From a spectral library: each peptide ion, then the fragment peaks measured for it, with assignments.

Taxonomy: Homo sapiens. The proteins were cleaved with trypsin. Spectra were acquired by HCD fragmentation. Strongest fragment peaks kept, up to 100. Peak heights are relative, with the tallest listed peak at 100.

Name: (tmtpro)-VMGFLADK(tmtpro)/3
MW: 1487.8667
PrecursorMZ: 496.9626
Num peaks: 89
110.07 7
111.46 2
115.09 3
116.07 2
120.08 100 Imm-F
124.02 1
136.08 9
141.07 4
157.13 7 LA-CO internal
158.09 2
159.08 5 AD-CO internal
159.09 4
164.44 1
167.12 2
169.10 3
175.12 4
177.10 3
185.13 3 LA internal
187.07 3 AD internal
198.09 2
201.12 6
212.16 1
217.08 1
227.75 5
230.17 7
232.18 3
233.18 5
235.90 2
245.67 2
261.09 3
268.17 3
283.46 2
305.22 15 intact tag
323.22 2
376.26 3
376.29 9 a1
388.29 5
392.25 5
404.28 31 b1
405.19 2
413.80 1
416.44 1
418.30 10
420.24 3
434.26 2
450.32 2
451.32 37 y1
461.31 2
473.31 3
475.32 3
480.26 2
491.32 2
502.33 2
508.34 11
511.32 2
533.33 3
535.32 15 b2
539.32 6
562.35 2
564.35 2 a3
564.41 3
566.35 38 y2
591.34 2
592.34 79 b3
601.36 3
604.36 2
611.40 2
616.38 3
618.38 3
619.37 22 y3-H2O
631.38 3
636.39 1
637.39 36 y3
674.45 2
696.34 2
697.35 3
702.45 2
711.42 35 a4
711.49 3
732.45 6 y4-H2O
739.33 1
739.41 62 b4
739.50 3
750.47 3 y4
767.42 1
775.43 2
852.50 3 b5
866.50 2
867.50 3
Confidence in the match: near certain

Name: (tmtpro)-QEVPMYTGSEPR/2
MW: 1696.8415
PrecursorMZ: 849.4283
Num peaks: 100
112.09 3 Imm-R-NH3
115.09 4
115.28 3
136.08 5 Imm-Y
140.08 4
158.09 5 y1-NH3
170.75 2
170.86 2
171.19 2
171.30 2
171.42 2
171.53 2
175.12 17 y1
201.10 2 PM-CO internal
212.14 3
227.76 2
229.10 6 PM internal
230.15 2
230.17 7
232.18 2
233.18 4
254.16 2 y2-H2O
255.14 24 y2-NH3
272.17 100 y2
305.22 8 intact tag
331.20 2
366.17 2
379.72 3
392.16 6 PMY internal
401.21 2 y3
405.28 7 a1
433.27 20 b1
451.32 1
475.20 3
488.24 2 y4
493.21 4 PMYT internal
534.32 9 a2
545.26 6 y5
550.23 2 PMYTG internal
562.32 48 b2
633.39 11 a3
637.27 2 PMYTGS internal
646.31 5 y6
660.38 2
661.38 45 b3
730.28 2
738.31 2
748.30 4
758.43 3 b4
766.30 8
809.38 5 y7
840.42 3 precursor-H2O^2
840.92 4 precursor-NH3^2
861.48 2 a5
889.48 10 b5
940.42 2 y8
977.43 3
993.44 2
995.44 2
1019.46 3 y9-H2O
1020.44 8 y9-NH3
1037.47 53 y9
1052.54 5 b6
1118.52 2 y10-H2O
1136.54 23 y10
1247.57 2 y11-H2O
1265.58 16 y11
1267.56 2
1270.56 2
1271.56 2
1297.64 2 b9
1376.61 2
1393.64 5
1426.68 4 b10
1451.66 2
1465.67 4
1466.66 4
1468.68 7
1477.66 1
1492.68 2
1493.69 3
1496.70 2
1498.71 2
1507.69 2
1518.69 5
1519.68 11
1520.69 12
1522.70 5
1523.70 6
1524.70 7
1525.70 8
1535.71 15
1536.71 41
1537.71 55
1540.72 36
1541.72 44
1542.73 50
1564.70 2
1566.70 3
1568.71 3
Confidence in the match: near certain